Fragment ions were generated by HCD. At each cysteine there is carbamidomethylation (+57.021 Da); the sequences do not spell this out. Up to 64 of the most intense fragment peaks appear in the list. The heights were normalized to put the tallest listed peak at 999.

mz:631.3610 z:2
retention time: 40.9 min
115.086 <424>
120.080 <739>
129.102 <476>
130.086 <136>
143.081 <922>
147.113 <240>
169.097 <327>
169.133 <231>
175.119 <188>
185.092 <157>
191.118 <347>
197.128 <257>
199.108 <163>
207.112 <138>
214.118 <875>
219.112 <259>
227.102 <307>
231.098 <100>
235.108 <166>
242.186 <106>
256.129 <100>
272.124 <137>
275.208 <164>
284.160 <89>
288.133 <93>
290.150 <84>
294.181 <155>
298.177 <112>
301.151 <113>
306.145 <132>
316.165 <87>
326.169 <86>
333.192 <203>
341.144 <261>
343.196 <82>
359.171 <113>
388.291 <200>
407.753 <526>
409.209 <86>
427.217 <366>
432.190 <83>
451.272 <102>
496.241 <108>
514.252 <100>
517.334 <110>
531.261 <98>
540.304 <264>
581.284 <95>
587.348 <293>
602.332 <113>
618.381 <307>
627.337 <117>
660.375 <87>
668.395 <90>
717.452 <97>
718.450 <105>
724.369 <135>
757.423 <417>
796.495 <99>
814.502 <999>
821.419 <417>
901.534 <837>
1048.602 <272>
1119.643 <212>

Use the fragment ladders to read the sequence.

The precursor ion (m/z 631.3610, charge 2+) has a neutral mass of 1260.707 Da.

y ladder from the C-terminus, baseline water + proton = 19.018:
y1 147.113: +128.095 = K
y2 275.208: +128.095 = K
y3 388.291: +113.083 = L/I
y4 517.334: +129.043 = E
y5 618.381: +101.047 = T
y6 717.452: +99.071 = V
y7 814.502: +97.050 = P
y8 901.534: +87.032 = S
y9 1048.602: +147.068 = F
y10 1119.643: +71.041 = A
Spacing between the final y ion and MH+: 142.07 = a mass that would fit A + A

The b-ion series, read from the N-terminus, with a start of 1.007 (one proton):
b(n) 143.081: +142.074 = a mass that would fit A + A
b(n) 214.118: +71.037 = A

From these steps alone: <142.074>AFSPVTELKK. Any L could be I.

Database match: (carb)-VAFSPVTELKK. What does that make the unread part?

(carb)-V weighs 142.074, for the gap of 142.074.
The whole peptide comes to 1260.708 Da, against 1260.707 measured.

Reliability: 0.99
Identified fragments:
- 115.086: a_1
- 120.080: imm. F
- 129.102: y_1-H2O
- 130.086: y_1-NH3
- 143.081: b_1
- 147.113: y_1
- 169.133: internal-PV-CO
- 185.092: internal-SP
- 191.118: internal-AF-CO
- 197.128: internal-PV
- 207.112: internal-FS-CO
- 214.118: b_2
- 219.112: internal-AF
- 231.098: internal-TE
- 235.108: internal-FS
- 242.186: internal-LK
- 275.208: y_2
- 284.160: internal-SPV
- 288.133: internal-AFS-H2O
- 298.177: internal-PVT
- 306.145: internal-AFS
- 333.192: a_3
- 388.291: y_3
- 407.753: y_7++
- 427.217: internal-PVTE
- 451.272: y_8++
- 517.334: y_4
- 540.304: internal-PVTEL
- 618.381: y_5
- 668.395: internal-PVTELK
- 717.452: y_6
- 796.495: y_7-H2O
- 814.502: y_7
- 901.534: y_8
- 1048.602: y_9
- 1119.643: y_10